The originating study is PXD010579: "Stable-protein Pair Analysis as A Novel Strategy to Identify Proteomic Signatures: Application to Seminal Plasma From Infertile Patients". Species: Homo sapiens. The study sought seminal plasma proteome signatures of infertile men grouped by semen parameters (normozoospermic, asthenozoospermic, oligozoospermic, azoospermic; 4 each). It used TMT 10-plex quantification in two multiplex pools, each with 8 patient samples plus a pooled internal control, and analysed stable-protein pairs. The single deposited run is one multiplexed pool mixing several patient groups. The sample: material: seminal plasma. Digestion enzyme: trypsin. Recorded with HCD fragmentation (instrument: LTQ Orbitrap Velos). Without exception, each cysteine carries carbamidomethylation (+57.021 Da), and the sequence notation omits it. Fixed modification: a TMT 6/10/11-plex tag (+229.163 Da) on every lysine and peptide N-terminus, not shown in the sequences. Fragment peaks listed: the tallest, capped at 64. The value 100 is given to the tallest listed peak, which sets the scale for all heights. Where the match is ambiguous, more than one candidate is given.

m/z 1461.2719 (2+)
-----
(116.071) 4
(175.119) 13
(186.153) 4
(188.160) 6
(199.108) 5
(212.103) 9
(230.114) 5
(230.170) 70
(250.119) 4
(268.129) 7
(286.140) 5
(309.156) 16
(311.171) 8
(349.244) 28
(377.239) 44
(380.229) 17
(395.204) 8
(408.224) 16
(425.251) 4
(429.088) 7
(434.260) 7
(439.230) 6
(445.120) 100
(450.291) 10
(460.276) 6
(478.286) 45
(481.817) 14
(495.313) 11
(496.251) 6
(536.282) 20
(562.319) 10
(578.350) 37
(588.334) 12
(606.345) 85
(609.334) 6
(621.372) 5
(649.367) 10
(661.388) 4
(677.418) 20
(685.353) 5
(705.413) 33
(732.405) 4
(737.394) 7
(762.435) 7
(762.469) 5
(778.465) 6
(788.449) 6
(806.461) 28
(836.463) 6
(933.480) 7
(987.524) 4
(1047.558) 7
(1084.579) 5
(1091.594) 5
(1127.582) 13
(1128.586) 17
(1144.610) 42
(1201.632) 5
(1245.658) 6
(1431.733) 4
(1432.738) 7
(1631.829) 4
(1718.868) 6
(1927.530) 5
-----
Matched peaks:
ion	m/z
y1	175.119
internal TP	199.108
internal PN	212.103
internal TQ	230.114
cleaved tag	230.170
internal PTS-18	268.129
internal PTS	286.140
internal PPN	309.156
internal PNV	311.171
a1	349.244
b1	377.239
y3	395.204
internal PPNV	408.224
internal PNVQ	439.230
a2	450.291
b2-18	460.276
b2	478.286
y4	496.251
internal PPNVQ	536.282
a3	578.350
b3-18	588.334
b3	606.345
y5	609.334
internal PPNVQL	649.367
a4	677.418
b4	705.413
y6	737.394
a5	778.465
b5-18	788.449
b5	806.461
y7	836.463
y8-17	933.480
y9	1047.558
b8	1091.594
y10-17	1127.582
y10-17 M+1	1128.586
y10	1144.610
y11	1245.658
y12	1431.733
y12 M+1	1432.738
Proposed peptide: FTQVTPTSLSAQWTPPNVQLTGYR, 99%
Share of listed intensity explained: 74%
Bond coverage: 16 of 23
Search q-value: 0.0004
Protein: Fibronectin (FN1, P02751)
Taxon: Homo sapiens
Measured neutral mass: 2920.529 Da
Order not fixed by the main ion series: P6-S8, L9-Q12, P16-N17, G22-Y23